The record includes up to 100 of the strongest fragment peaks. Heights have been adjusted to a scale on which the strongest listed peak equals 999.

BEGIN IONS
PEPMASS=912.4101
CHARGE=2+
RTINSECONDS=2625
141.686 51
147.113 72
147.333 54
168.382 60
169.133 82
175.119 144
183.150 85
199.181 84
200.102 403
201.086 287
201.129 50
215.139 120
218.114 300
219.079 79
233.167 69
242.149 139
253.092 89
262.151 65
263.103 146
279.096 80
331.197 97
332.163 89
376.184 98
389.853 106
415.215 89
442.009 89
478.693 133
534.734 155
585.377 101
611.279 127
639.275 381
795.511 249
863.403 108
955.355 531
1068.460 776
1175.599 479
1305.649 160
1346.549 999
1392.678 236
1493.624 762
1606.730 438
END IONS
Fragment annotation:
y2 +QA: 218.114
y3 +L: 331.197
b2 +HD: 253.092
b6: 639.275
b10: 1068.460
b10^2: 534.734
b12 +YD: 1346.549
b13 +F: 1493.624
y2-H2O: 200.102
y2-NH3: 201.086
a6: 611.279
LQ internal: 242.149
DF internal: 263.103
YD internal: 279.096
Likeliest peptide: HDETGVSNDLYDFLQA (fairly confident, 90%)
Mass error: +2.6 ppm | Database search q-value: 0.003 | Order taken from the database: H1-D2, E3-V6, S7-L10, Y11-D12, Q15-A16

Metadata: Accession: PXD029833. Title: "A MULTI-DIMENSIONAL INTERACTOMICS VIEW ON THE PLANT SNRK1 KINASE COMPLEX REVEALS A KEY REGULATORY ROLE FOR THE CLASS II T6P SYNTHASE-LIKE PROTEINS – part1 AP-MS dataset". The sample analysed here came from Arabidopsis thaliana. Protein cleavage by trypsin.